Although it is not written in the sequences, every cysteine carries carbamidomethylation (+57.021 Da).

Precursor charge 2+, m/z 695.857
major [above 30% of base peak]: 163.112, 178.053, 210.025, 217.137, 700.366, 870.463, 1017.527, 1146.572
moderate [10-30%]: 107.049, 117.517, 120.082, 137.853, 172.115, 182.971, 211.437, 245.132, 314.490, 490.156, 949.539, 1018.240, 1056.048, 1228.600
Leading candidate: MIEFGLPGLEER (prob. 0.90)
Mods: none | Formula: C62H99N15O19S | Monoisotopic mass: 1389.6962 Da | Residues whose order the peaks leave open: M1-I2, G5-L6, P7-R12
Peak identities: 120.082 F immonium; 217.137 a2; 245.132 b2; 700.366 y6; 870.463 y8; 1017.527 y9; 1146.572 y10

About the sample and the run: Proteolysis: trypsin. Acquisition details: instrument Q Exactive, fragmentation HCD.